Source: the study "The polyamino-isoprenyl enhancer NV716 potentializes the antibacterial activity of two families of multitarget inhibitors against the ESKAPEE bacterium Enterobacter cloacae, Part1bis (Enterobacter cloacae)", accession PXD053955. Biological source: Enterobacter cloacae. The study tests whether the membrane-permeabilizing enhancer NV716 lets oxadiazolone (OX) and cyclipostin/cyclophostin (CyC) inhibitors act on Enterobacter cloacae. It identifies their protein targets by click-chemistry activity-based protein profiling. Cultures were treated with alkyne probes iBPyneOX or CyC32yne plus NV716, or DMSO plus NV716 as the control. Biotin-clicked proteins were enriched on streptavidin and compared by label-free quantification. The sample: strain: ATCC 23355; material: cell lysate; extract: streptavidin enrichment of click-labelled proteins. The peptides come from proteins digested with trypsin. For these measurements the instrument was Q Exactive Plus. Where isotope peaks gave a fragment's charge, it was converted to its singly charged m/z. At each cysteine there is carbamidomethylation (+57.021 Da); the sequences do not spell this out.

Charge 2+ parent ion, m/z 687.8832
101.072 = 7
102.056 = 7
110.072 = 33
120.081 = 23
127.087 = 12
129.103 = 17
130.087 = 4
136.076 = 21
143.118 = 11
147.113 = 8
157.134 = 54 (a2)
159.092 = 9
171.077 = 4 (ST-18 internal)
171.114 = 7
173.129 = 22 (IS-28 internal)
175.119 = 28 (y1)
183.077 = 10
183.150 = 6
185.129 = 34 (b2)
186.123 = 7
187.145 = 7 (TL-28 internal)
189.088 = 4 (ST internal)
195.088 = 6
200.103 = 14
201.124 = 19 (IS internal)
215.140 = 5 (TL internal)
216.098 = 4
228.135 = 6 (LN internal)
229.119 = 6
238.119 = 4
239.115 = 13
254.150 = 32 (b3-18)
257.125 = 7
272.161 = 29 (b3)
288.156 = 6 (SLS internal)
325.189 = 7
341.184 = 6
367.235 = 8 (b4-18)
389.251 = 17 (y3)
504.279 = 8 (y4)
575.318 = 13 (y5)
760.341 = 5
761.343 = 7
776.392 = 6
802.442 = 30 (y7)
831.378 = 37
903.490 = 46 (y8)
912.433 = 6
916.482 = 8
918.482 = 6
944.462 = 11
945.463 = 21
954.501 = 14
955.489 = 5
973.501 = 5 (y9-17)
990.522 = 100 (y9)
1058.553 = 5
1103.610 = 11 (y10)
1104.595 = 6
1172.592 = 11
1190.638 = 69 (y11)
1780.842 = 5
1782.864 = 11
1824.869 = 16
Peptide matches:
- AISLSTLNADTLR | 99%
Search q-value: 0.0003 | Protein: FAD-NAD(P)-binding protein (HWQ14_17915, A0A7H8UHP3) | Protein positions: 297-309 | Organism: Enterobacter cloacae | Observed mass: 1373.752 Da